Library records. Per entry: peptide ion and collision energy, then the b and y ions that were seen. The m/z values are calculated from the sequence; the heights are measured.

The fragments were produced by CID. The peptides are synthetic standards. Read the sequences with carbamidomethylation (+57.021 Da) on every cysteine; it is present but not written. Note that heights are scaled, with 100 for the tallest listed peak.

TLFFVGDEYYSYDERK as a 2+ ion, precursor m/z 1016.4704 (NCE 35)
303.21 [2] "y2"
362.21 [8] "b3"
432.26 [20] "y3"
509.28 [6] "b4"
547.28 [7] "y4"
562.26 [1] "y8(2+)"
608.34 [8] "b5"
626.78 [1] "y9(2+)"
665.37 [2] "b6"
684.29 [1] "y10(2+)"
710.35 [9] "y5"
712.80 [9] "y11(2+)"
762.34 [22] "y12(2+)"
780.39 [8] "b7"
797.38 [32] "y6"
835.87 [19] "y13(2+)"
909.44 [90] "b8"
943.42 [3] "b15(2+)"
960.44 [33] "y7"
965.95 [5] "y15(2+)"
1072.50 [6] "b9"
1123.51 [30] "y8"
1235.56 [9] "b10"
1252.55 [50] "y9"
1322.59 [2] "b11"
1367.57 [18] "y10"
1424.60 [100] "y11"
1485.66 [2] "b12"
1523.66 [32] "y12"
1600.68 [6] "b13"
1670.73 [12] "y13"
1729.73 [2] "b14"
1817.80 [5] "y14"
1885.83 [2] "b15"

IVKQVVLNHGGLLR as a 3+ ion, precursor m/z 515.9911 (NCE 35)
171.13 [5] "b3(2+)"
175.12 [17] "y1"
201.15 [8] "y3(2+)"
213.16 [8] "b2"
235.16 [3] "b4(2+)"
258.17 [2] "y5(2+)"
288.20 [8] "y2"
326.70 [13] "y6(2+)"
334.23 [3] "b6(2+)"
341.25 [16] "b3"
383.72 [13] "y7(2+)"
401.29 [15] "y3"
440.26 [48] "y8(2+)"
458.31 [17] "y4"
469.31 [9] "b4"
489.80 [23] "y9(2+)"
515.33 [1] "y5"
516.32 [1] "b9(2+)"
539.33 [28] "y10(2+)"
544.83 [4] "b10(2+)"
568.38 [11] "b5"
573.34 [7] "b11(2+)"
603.36 [56] "y11(2+)"
652.39 [17] "y6"
667.41 [100] "y12(2+)"
667.45 [100] "b6"
686.43 [11] "b13(2+)"
766.43 [14] "y7"
780.53 [5] "b7"
879.52 [12] "y8"
894.58 [4] "b8"
978.58 [4] "y9"
1031.64 [1] "b9"
1077.65 [2] "y10"
1205.71 [1] "y11"
1258.76 [1] "b12"

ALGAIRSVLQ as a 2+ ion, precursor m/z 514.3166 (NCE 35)
147.08 [7] "y1"
185.13 [12] "b2"
242.15 [10] "b3"
260.16 [39] "y2"
301.68 [1] "y5(2+)"
313.19 [20] "b4"
335.21 [1] "b7(2+)"
358.23 [1] "y6(2+)"
359.23 [2] "y3"
384.74 [3] "b8(2+)"
393.75 [1] "y7(2+)"
422.26 [21] "y8(2+)"
426.27 [17] "b5"
441.28 [7] "b9(2+)"
446.26 [13] "y4"
478.80 [6] "y9(2+)"
582.37 [17] "b6"
602.36 [43] "y5"
669.40 [5] "b7"
715.45 [43] "y6"
768.47 [73] "b8"
786.48 [6] "y7"
843.50 [71] "y8"
881.56 [100] "b9"
956.59 [1] "y9"

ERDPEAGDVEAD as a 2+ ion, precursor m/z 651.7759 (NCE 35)
205.08 [7] "y2"
286.15 [2] "b2"
334.12 [7] "y3"
401.18 [7] "b3"
433.19 [6] "y4"
435.68 [2] "b8(2+)"
485.22 [9] "b9(2+)"
498.23 [1] "b4"
548.22 [2] "y5"
549.74 [37] "b10(2+)"
585.26 [100] "b11(2+)"
587.25 [2] "y11(2+)"
605.24 [10] "y6"
627.27 [13] "b5"
676.28 [11] "y7"
698.31 [18] "b6"
755.33 [5] "b7"
805.32 [1] "y8"
870.36 [17] "b8"
902.37 [4] "y9"
969.43 [37] "b9"
1017.40 [4] "y10"
1098.47 [30] "b10"
1169.51 [1] "b11"